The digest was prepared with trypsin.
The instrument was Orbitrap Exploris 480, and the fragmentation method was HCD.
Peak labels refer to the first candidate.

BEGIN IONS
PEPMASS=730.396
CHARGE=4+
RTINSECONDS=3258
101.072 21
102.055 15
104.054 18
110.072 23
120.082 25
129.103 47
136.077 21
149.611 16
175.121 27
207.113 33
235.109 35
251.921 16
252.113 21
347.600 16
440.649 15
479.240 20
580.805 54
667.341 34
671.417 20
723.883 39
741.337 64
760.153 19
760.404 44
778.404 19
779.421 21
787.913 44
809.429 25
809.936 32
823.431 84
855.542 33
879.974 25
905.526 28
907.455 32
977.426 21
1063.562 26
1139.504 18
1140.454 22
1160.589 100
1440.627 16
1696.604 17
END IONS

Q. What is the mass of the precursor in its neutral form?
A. Subtract 1.00728 from the m/z and multiply the result by 4: 2917.555 Da.

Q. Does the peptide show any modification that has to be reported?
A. No, none to report.

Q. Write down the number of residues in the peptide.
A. A total of 25 residues.

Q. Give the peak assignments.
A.
101.072,imm. Q
102.055,imm. E
110.072,imm. H
120.082,imm. F
175.121,y1
252.113,b2
479.240,b4
580.805,y10++
667.341,b11++
723.883,b12++
741.337,b6
760.404,y6-H2O
787.913,b13++
823.431,b14++
879.974,b15++
907.455,y7

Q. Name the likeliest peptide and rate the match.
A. HNQVFDPPRELIQAIPGVEFVELDR
Estimated confidence: 90%

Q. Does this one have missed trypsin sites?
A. 1 skipped, after R9.